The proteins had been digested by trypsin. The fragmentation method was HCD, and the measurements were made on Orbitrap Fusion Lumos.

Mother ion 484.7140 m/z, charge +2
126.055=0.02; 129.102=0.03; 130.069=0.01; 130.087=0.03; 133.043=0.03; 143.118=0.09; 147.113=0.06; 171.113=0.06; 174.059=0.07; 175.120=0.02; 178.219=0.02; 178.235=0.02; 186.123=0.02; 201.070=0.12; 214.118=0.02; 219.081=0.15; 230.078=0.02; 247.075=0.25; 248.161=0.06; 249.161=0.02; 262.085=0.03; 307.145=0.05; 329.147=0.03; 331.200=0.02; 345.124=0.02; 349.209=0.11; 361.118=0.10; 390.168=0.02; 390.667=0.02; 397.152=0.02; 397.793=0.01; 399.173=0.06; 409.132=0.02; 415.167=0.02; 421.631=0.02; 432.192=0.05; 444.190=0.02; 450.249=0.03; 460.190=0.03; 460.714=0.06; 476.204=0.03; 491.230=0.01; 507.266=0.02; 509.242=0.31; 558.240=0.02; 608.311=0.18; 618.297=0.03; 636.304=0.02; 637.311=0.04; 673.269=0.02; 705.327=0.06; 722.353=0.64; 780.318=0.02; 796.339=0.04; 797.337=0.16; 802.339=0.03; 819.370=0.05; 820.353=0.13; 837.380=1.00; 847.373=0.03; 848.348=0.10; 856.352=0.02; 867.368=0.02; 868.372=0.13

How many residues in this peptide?
Number of residues: 8.

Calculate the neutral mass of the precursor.
967.413 Da, which is the difference m/z − 1.00728 multiplied by 2.

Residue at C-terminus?
Lysine, symbol K.

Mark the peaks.
147.113 (y1 +K), 248.161 (y2 +T), 349.209 (y3 +T), 509.242 (y4 +C[Carbamidomethyl]), 608.311 (y5 +V), 722.353 (y6 +N), 837.380 (y7 +D), 247.075 (b2 +MD), 361.118 (b3 +N), 460.190 (b4 +V), 129.102 (y1-H2O), 130.087 (y1-NH3), 331.200 (y3-H2O), 491.230 (y4-H2O), 705.327 (y6-NH3), 819.370 (y7-H2O), 820.353 (y7-NH3), 219.081 (a2), 432.192 (a4), 476.204 (p-NH3++), 186.123 (internal NV-CO), 214.118 (internal NV), 230.078 (internal DN), 262.085 (internal C[Carbamidomethyl]T), 329.147 (internal DNV), 133.043 (imm(C(cam)))

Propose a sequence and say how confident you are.
MDNVC[Carbamidomethyl]TTK (prob. 99%)